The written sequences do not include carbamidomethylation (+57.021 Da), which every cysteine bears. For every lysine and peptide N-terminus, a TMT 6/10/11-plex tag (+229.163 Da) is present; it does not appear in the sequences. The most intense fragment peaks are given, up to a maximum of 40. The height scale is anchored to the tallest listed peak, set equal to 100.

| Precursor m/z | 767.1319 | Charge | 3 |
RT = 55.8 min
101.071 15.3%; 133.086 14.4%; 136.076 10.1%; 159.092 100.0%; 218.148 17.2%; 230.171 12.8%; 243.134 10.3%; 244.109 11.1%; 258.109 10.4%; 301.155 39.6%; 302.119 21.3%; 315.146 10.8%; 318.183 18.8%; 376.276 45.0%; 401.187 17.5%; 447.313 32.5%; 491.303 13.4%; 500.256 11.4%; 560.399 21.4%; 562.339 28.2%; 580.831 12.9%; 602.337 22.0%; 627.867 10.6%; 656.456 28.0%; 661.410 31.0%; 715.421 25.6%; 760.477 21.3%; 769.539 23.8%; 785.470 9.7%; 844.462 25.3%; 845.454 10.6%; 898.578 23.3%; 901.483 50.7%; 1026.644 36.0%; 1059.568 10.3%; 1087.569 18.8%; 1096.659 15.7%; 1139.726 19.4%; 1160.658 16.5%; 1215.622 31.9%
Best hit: VLTILEQIPGM(+15.99)VVVADK
Reliability: firm, 99%
Other possibilities: none
Elemental formula: C99[13C]8H185N21[15N]2O29S; Monoisotopic mass: 2298.3638 Da; Share of listed intensity explained: 43%; Bonds covered: 10 of 16; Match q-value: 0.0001; Precursor neutral mass: 2298.374 Da
Peak assignments: {"376.276": "y1", "1026.644": "b7", "661.410": "y4", "562.339": "y3", "656.456": "b4", "769.539": "b5", "898.578": "b6", "760.477": "y5", "302.119": "int. PGM(+15.99)", "1139.726": "b8", "401.187": "int. PGM(+15.99)V", "1160.658": "y9", "1096.659": "y9-CH4SO", "101.071": "immonium Q", "491.303": "y2", "580.831": "y9++", "230.171": "whole tag", "500.256": "int. PGM(+15.99)VV"}

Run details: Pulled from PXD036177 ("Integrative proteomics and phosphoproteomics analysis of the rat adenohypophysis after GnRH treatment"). Species of origin: Rattus norvegicus. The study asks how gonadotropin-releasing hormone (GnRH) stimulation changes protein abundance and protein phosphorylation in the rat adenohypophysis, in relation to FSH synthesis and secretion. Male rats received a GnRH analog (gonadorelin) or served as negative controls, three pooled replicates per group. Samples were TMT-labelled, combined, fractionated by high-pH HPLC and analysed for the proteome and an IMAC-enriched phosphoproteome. Sample details: material: adenohypophysis; multiplexed conditions: negative control and GnRH (gonadorelin) treated. Proteolysis: trypsin. Mass spectrometer: Q Exactive HF. Fragmentation method: HCD.